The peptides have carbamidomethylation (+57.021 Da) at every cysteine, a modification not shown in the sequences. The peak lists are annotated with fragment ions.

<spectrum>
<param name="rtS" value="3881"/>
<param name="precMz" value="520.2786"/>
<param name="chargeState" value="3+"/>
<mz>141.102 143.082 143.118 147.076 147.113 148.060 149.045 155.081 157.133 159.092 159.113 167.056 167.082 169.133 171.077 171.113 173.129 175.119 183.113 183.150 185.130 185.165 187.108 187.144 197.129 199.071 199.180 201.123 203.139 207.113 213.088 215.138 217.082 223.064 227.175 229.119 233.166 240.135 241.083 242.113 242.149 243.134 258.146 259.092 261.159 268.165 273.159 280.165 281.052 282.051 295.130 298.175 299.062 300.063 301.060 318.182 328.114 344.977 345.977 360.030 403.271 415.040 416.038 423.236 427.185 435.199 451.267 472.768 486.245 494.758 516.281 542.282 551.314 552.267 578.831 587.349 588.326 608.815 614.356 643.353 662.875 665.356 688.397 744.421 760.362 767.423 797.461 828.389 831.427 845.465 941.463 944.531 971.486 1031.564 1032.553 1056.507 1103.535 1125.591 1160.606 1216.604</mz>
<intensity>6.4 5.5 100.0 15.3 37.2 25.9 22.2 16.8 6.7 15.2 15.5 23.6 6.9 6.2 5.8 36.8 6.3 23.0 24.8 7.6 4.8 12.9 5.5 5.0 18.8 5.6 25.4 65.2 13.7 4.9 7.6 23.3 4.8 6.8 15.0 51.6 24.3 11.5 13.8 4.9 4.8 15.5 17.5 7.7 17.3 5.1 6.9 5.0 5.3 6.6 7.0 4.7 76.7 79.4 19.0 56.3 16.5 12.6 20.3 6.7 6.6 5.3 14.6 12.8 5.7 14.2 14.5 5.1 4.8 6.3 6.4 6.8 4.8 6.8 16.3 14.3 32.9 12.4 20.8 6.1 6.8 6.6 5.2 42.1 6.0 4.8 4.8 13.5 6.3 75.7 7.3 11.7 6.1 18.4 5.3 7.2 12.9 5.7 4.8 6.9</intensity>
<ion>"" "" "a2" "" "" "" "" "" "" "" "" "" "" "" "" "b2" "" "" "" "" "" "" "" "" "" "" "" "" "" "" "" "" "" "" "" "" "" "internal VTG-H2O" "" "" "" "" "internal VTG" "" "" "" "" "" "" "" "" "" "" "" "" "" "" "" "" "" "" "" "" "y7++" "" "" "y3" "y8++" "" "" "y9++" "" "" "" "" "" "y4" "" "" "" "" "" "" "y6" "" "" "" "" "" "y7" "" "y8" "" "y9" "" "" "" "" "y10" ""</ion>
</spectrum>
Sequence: GIVEESVTGVHRLY - near certain
Modified residues: none
Formula: C69H111N19O22
Cleavages seen: 8 of 13
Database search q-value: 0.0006
Specificity: one end was not made by the enzyme

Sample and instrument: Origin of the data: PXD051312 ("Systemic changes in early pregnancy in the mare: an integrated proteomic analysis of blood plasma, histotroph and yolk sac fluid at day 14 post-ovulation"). The sample was prepared from Equus caballus. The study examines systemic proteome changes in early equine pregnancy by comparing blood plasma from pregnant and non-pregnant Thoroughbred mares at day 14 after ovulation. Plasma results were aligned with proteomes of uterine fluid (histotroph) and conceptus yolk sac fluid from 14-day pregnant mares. Peptides were generated by digestion with trypsin. Fragmentation was carried out by HCD.